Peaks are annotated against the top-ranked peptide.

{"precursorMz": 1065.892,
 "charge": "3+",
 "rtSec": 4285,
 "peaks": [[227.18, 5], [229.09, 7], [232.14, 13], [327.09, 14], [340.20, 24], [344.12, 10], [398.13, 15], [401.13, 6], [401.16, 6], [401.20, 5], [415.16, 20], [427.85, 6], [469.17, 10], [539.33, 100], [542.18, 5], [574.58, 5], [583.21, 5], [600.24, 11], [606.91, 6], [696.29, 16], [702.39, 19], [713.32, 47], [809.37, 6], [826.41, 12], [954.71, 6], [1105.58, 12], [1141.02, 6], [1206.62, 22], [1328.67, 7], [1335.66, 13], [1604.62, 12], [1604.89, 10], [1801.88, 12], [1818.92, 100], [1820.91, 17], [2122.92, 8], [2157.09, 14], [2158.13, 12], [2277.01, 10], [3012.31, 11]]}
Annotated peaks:
232.14  y2 +GR
539.33  y5 +PPL
702.39  y6 +Y
1105.58  y9 +FQQ
1206.62  y10 +T
1818.92  y15
2158.13  y18 +PNK
229.09  b2 +[Carbamidomethyl]-NG
344.12  b3 +D
415.16  b4 +A
600.24  b6 +AN
713.32  b7 +I
826.41  b8 +L
327.09  b3-NH3
398.13  b4-NH3
469.17  b5-NH3
583.21  b6-NH3
696.29  b7-NH3
809.37  b8-NH3
227.18  int. IL
340.20  int. PNK
Possible sequences:
* [Carbamidomethyl]-NGDAANILLVPNKPLC[Carbamidomethyl]LETFQQYPPLGR (tentative)
Neutral mass: 3194.654 Da

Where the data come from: Origin (species): Schistosoma mansoni. Sample conditions: material: esophageal fragment; time: adult, 45 days after mouse infection. The proteins were cleaved with trypsin.